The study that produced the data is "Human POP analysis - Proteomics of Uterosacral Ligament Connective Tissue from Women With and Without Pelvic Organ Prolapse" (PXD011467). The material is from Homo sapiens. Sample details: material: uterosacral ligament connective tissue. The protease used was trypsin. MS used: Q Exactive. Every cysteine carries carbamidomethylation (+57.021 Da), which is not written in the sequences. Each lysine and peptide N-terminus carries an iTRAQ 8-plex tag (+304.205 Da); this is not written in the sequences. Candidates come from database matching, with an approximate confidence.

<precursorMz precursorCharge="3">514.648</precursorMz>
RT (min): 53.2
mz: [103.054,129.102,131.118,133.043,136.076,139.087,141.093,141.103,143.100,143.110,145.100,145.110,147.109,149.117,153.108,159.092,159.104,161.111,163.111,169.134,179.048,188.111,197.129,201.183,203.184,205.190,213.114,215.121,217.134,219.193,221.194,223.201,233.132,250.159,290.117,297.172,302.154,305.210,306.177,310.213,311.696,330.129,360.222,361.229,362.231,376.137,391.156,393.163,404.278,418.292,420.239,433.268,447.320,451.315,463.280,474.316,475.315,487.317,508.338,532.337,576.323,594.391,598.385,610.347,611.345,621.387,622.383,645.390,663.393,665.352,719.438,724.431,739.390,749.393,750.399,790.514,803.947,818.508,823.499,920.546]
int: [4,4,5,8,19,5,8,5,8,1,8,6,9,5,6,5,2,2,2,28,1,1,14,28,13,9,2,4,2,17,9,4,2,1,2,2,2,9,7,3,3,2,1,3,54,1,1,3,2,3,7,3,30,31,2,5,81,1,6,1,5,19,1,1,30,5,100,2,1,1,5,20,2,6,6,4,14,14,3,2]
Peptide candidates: {"GIFPVLCK": "confident"}
Modified residues: only the fixed ones; Molecular formula: C58[13C]14H120N16[15N]2O16S; Monoisotopic mass: 1540.9261 Da; Bonds covered: 7 of 7; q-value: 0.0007; Observed mass: 1540.922 Da; Order not fixed by the main ion series: none
Fragment matches: immonium C(cam) 133.043; int(PV-28) 169.134; int(PV) 197.129; cleaved tag 305.210; y2^2 306.177; int(PVL) 310.213; b1 362.231; a2 447.320; y1 451.315; b2 475.315; a3 594.391; y2 611.345; b3 622.383; b4 719.438; y3 724.431; a5 790.514; b5 818.508; y4 823.499; y5 920.546